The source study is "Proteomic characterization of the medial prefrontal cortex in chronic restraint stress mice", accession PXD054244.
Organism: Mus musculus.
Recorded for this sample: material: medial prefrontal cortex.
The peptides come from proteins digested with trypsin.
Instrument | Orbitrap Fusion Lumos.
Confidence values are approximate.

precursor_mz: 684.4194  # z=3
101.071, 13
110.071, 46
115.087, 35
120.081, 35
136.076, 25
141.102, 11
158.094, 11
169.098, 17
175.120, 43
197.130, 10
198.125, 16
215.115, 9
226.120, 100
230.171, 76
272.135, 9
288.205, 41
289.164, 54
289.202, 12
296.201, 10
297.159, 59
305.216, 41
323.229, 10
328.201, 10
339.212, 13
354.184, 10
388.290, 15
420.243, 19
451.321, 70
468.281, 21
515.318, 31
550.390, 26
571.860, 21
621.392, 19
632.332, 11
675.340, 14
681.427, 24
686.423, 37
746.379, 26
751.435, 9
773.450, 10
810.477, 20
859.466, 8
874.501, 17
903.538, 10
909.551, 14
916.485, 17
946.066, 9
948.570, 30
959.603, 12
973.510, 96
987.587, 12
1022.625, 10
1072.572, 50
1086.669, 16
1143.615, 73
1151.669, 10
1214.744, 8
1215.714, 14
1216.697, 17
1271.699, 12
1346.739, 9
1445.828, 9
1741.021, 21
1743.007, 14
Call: [+304.2071]-YK[+304.2071]ELVEMVK[+304.2071], very strong
Modified residues: a TMTpro tag on the N-terminus, a TMTpro tag on K2 and a TMTpro tag on K9; Elemental formula: C76[13C]21H162N14[15N]6O24S; Calculated mass: 2050.2318 Da; Precursor mass error: +2.2 ppm; Bonds covered: 8 of 8; Organism: Mus musculus
Interpreted peaks: 451.321 is y1; 305.216 is intact tag; 515.318 is b3++; 550.390 is y2; 136.076 is Y immonium; 681.427 is y3; 468.281 is b1; 571.860 is b4++; 810.477 is y4; 621.392 is b5++; 909.551 is y5; 1022.625 is y6; 1151.669 is y7; 751.435 is b7++